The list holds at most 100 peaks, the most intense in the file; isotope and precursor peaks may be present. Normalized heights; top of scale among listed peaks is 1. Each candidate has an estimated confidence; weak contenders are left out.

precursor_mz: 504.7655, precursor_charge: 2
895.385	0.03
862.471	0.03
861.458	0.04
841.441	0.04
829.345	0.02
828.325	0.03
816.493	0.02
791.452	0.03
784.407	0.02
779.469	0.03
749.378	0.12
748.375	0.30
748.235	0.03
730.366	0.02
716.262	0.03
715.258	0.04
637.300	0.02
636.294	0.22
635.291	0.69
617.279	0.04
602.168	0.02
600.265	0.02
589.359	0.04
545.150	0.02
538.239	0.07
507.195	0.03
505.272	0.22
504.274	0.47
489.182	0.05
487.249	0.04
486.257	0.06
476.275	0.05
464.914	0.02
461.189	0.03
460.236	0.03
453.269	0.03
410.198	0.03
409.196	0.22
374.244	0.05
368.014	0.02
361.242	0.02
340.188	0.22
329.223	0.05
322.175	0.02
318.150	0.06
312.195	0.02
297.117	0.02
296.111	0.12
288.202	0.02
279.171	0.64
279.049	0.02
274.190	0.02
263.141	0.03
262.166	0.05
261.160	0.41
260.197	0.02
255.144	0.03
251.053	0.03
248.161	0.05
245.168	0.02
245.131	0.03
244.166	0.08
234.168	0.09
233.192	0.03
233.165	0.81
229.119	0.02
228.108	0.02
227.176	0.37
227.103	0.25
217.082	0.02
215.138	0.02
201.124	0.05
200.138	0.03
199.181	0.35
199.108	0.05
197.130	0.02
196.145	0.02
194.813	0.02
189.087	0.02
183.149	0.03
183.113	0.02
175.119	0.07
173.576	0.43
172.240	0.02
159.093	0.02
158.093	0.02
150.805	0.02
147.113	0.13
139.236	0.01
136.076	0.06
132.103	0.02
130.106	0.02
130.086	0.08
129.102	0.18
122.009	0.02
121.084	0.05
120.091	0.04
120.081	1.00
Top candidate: FLIPELC(+45.99)K
Confidence: 0.99
Mods: methylthio (MMTS) blocking on C7 | Precursor error: -1.9 ppm | Explained intensity: 64% | Protein match: Methylthioribulose-1-phosphate dehydratase (Apip, Q9WVQ5) | Location: 25-32 | Species: Mus musculus
Identified fragments:
immonium F	120.081
a2	233.165
y5	635.291
b2	261.160
int LI	227.176
int LI-CO	199.181
y6	748.375
int PE	227.103
int IPE	340.188
y5 isotope	636.294
y3	409.196
y1-H2O	129.102
y1	147.113
y2	296.111
y6 isotope	749.378
a2 isotope	234.168
y1-NH3	130.086
y4	538.239
y5²⁺	318.150
immonium F isotope	121.084
int PELC(+45.99)	489.182
b2 isotope	262.166
int PE-CO	199.108
b3	374.244
y5-H2O	617.279
y7	861.458
y3 isotope	410.198
int LIPE	453.269
y5 2nd isotope	637.300
y6-H2O	730.366
y2 isotope	297.117
y1-H2O isotope	130.106
int IPE-H2O	322.175
int PE isotope	228.108

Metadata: The sample analysed here came from Mus musculus. Sample conditions: material: lacrimal gland; strain: BALB/c; health: healthy control; time: 38 weeks of age; extract: urea lysate, S-Trap tryptic digest. Protein cleavage by trypsin. Setup: Orbitrap Fusion ETD, HCD.